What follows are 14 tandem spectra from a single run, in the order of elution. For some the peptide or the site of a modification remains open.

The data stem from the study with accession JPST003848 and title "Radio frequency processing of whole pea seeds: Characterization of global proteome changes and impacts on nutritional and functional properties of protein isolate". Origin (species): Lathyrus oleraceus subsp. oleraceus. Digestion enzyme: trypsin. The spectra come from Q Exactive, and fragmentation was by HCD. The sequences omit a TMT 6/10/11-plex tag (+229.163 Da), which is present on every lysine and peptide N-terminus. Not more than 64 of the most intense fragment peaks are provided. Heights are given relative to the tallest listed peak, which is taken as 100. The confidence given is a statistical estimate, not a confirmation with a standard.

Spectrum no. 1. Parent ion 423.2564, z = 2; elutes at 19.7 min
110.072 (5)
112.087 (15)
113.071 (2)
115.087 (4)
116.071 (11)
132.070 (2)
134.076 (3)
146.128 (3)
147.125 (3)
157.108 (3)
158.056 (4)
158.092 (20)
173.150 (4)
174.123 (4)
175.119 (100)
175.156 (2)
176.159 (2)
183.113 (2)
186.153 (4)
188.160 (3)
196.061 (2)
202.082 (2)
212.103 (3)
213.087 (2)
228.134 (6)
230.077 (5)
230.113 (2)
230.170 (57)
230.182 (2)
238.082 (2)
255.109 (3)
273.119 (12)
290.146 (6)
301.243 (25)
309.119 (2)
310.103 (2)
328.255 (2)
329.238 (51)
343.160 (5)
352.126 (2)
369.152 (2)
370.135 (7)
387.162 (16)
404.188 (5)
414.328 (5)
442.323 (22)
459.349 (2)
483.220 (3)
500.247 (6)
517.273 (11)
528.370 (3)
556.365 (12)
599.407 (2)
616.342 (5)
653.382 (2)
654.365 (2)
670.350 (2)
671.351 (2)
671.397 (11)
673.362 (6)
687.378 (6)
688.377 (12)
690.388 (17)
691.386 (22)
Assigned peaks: -
Interpretation: not identified
Measured neutral mass: 844.498 Da

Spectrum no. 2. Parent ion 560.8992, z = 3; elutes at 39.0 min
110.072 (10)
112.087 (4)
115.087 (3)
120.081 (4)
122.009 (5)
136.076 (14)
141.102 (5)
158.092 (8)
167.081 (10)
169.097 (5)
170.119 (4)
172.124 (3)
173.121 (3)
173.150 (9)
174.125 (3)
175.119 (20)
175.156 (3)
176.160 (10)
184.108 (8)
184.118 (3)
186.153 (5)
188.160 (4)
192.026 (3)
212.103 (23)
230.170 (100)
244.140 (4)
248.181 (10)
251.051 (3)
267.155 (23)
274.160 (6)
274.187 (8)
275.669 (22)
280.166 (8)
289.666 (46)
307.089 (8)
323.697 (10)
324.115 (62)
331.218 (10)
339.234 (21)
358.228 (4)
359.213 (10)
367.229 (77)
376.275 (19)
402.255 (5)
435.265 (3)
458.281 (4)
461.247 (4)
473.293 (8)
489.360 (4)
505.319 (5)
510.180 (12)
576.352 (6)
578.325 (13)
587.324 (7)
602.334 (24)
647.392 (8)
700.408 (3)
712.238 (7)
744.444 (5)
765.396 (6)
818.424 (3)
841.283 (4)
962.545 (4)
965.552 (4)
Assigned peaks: -
Interpretation: unassigned
Measured neutral mass: 1679.676 Da
Several fragments fit a peptide of similar m/z: TAAEYATPAAEK [z=3] - y1 376.28, b2 402.26, b3 473.29, y2 505.32, y3 576.35, b4 602.33, y4 647.39, y5 744.44, b5 765.40

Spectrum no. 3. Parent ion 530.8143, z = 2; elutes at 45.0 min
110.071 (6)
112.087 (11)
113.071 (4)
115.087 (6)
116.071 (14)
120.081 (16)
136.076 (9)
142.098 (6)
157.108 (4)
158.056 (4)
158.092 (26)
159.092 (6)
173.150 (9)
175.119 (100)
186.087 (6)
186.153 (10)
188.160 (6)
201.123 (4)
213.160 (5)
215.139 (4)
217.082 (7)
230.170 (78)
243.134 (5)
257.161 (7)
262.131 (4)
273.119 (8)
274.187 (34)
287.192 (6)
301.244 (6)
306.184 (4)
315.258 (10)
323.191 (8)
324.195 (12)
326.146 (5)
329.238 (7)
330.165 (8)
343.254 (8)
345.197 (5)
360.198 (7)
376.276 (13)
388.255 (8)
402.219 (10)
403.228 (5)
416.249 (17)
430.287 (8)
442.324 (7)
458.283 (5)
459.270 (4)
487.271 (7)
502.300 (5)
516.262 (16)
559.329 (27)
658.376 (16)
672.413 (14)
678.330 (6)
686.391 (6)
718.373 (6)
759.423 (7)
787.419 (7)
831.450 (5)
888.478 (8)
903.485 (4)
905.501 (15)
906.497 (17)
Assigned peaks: {"y1": 175.12, "y4": 502.30, "y6": 718.37, "b1": 343.25, "b2": 430.29, "b3": 559.33, "b4": 672.41, "y1-18": 157.11, "y1-17": 158.09, "y2-17": 273.12, "a1": 315.26, "int(SEL)": 330.17, "imm. R-17": 112.09, "intact tag": 230.17}
Interpretation: ISELVDR
Conf.: very weak, 35%
Competing matches: anything else - moderate, 65%
Measured neutral mass: 1059.614 Da

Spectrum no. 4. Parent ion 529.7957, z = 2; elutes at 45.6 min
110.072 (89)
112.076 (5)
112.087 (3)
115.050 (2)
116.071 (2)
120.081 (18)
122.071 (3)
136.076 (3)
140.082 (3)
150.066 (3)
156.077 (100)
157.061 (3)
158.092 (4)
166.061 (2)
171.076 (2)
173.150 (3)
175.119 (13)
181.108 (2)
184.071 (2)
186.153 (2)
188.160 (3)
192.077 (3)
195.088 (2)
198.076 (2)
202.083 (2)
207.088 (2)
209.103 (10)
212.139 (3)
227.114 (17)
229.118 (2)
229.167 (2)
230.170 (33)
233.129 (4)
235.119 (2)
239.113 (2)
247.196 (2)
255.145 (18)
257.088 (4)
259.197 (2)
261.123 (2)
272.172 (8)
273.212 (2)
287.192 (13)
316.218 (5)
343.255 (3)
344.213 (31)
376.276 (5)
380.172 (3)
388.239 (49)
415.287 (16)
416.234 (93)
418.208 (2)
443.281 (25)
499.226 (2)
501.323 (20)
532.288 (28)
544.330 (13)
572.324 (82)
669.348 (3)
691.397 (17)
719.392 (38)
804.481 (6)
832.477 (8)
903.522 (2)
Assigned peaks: -
Interpretation: no confident match
Measured neutral mass: 1057.577 Da

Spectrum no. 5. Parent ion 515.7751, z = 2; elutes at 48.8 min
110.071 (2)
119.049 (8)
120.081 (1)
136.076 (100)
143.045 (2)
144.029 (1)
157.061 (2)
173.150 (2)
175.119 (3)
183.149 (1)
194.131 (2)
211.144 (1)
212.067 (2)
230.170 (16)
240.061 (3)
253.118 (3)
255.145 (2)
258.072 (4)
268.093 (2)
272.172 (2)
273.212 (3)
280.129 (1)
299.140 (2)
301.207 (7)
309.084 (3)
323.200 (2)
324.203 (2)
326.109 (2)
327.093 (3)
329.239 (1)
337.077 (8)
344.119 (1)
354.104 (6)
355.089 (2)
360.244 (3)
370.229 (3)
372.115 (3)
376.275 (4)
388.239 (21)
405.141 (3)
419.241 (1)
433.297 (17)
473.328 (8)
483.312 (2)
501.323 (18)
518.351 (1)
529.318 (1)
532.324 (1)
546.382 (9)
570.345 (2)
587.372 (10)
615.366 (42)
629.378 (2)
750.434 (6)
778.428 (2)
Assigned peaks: {"y2": 253.12, "b1": 301.21, "b2": 388.24, "b3": 501.32, "b4": 615.37, "b5": 778.43, "b2-18": 370.23, "b3-18": 483.31, "a1": 273.21, "a2": 360.24, "a3": 473.33, "a4": 587.37, "a5": 750.43, "imm. Y": 136.08, "intact tag": 230.17}
Interpretation: ASLNYYA
Conf.: very weak, 35%
Competing matches: anything else - moderate, 65%
Measured neutral mass: 1029.536 Da

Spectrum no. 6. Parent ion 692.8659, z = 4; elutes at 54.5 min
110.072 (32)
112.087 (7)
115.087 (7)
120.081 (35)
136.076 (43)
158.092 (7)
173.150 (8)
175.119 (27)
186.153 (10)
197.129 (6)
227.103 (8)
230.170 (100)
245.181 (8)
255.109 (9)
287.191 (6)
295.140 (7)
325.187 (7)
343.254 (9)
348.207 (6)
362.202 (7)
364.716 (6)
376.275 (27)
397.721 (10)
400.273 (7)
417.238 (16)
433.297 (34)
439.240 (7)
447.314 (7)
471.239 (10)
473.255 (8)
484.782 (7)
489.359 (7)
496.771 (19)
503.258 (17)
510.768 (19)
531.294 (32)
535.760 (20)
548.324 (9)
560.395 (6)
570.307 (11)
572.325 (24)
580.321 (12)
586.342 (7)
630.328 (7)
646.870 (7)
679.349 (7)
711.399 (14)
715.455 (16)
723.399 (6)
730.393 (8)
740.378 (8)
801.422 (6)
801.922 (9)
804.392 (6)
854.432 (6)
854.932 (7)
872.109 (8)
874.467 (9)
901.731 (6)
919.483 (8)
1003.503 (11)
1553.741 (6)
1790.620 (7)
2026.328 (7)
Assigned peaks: {"y1": 376.28, "y2": 433.30, "y3": 548.32, "y5^2": 417.24, "y7^2": 531.29, "y10^3": 473.26, "y12^2": 801.42, "b1": 343.25, "b3": 572.33, "b4^2": 364.72, "b6^2": 510.77, "b10^2": 740.38, "b12^2": 854.43, "b4-17": 711.40, "b5-17": 874.47, "b6-17": 1003.50, "imm. R-17": 112.09, "imm. F": 120.08, "imm. Y": 136.08, "intact tag": 230.17, "y12^2 M+1": 801.92, "b12^2 M+1": 854.93}
Interpretation: INDRYEFPSQLDLDREDGK
Conf.: very strong, 99%
Intensity explained: 52%
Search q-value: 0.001
Taxon: Pisum sativum
Measured neutral mass: 2767.434 Da

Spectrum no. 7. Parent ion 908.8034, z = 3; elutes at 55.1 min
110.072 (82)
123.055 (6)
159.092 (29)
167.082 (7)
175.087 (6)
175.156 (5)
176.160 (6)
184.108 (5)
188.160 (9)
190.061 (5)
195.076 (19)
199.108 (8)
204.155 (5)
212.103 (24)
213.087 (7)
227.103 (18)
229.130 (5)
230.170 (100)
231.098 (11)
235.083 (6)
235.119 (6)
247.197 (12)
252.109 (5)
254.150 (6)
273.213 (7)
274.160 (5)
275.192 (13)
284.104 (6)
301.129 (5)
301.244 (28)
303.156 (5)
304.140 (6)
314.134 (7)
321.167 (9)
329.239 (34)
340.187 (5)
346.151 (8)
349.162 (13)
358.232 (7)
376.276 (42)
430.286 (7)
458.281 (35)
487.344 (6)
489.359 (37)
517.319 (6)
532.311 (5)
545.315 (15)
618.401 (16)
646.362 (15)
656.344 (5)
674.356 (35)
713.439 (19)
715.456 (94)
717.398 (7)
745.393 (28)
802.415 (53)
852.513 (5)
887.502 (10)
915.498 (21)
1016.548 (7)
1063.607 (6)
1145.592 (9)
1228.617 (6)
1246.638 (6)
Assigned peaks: -
Interpretation: no peptide assigned
Measured neutral mass: 2723.388 Da

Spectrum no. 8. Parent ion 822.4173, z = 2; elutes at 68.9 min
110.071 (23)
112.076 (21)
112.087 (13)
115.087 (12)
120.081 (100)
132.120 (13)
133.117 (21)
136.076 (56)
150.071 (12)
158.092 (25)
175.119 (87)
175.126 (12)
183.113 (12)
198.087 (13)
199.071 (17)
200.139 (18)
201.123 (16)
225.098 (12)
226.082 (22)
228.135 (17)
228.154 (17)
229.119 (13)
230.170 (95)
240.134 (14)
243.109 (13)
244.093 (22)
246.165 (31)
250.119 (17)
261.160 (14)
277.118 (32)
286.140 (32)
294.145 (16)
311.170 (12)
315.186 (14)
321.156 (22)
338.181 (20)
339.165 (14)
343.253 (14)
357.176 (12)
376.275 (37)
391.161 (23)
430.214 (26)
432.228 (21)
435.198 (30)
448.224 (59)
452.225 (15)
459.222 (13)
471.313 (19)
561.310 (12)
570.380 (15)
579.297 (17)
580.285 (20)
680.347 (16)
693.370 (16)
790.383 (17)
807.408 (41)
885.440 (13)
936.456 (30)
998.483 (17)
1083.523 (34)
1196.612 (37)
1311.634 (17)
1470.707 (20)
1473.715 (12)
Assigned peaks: -
Interpretation: none found
Measured neutral mass: 1642.820 Da

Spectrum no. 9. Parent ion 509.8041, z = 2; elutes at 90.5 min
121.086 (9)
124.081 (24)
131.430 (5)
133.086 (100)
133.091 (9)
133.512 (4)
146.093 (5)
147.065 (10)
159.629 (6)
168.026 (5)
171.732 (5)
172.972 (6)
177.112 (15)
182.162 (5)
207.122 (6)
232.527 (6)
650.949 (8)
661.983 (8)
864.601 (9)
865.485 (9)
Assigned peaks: -
Interpretation: no reliable match
Measured neutral mass: 1017.594 Da

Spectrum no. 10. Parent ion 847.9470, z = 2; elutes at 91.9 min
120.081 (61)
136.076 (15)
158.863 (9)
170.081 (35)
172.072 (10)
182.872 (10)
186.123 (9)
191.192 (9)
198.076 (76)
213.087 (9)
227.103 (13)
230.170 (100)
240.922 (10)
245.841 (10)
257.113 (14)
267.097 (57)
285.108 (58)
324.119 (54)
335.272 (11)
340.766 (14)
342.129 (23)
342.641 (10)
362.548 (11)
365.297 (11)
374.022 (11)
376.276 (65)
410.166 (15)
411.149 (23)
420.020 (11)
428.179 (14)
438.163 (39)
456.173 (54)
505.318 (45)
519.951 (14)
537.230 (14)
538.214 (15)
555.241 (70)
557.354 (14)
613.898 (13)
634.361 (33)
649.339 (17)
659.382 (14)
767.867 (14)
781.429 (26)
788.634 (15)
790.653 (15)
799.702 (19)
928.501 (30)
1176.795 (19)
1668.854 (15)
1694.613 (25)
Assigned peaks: -
Interpretation: no confident match
Measured neutral mass: 1693.879 Da

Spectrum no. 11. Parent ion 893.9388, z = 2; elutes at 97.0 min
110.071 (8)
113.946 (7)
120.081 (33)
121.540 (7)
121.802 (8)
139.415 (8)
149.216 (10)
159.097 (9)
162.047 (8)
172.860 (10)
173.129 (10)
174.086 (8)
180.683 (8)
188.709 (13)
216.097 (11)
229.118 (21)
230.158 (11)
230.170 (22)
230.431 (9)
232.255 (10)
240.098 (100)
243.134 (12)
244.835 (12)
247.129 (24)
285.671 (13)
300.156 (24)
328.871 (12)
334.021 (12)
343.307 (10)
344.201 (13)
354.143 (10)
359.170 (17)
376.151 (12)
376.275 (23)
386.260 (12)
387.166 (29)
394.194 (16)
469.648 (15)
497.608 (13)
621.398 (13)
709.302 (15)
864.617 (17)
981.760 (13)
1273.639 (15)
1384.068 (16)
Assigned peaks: -
Interpretation: none found
Measured neutral mass: 1785.863 Da

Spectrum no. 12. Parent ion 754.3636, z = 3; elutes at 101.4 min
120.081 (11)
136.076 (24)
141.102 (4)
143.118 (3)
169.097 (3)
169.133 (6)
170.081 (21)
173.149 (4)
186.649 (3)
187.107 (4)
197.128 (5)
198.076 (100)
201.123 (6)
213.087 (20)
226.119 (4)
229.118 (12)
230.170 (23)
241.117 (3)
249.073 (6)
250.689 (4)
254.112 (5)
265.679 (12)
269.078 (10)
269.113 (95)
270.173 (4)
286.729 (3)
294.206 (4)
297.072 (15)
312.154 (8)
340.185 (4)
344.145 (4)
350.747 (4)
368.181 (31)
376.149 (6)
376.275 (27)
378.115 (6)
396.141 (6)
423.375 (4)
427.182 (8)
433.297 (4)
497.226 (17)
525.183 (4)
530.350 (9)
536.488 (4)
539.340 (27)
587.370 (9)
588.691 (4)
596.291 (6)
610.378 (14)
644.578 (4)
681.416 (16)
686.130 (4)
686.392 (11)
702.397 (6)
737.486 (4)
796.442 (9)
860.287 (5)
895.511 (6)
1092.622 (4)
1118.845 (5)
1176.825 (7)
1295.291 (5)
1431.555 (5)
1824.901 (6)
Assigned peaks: -
Interpretation: unknown
Measured neutral mass: 2260.069 Da

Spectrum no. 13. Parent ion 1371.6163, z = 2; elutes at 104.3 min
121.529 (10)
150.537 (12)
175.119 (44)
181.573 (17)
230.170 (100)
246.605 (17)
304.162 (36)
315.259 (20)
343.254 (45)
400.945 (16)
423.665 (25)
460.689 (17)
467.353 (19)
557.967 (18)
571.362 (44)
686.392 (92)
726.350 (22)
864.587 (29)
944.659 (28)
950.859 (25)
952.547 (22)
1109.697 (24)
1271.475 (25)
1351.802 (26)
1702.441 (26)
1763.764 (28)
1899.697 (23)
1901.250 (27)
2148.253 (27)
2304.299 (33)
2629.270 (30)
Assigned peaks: -
Interpretation: no reliable match
Measured neutral mass: 2741.218 Da

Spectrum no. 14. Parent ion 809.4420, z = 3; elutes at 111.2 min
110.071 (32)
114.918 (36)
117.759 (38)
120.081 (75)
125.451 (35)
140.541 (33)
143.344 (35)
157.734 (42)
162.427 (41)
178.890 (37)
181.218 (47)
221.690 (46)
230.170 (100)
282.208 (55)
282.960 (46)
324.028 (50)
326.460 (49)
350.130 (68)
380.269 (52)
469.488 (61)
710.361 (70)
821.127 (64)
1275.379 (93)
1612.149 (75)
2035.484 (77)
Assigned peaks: -
Interpretation: none found
Measured neutral mass: 2425.304 Da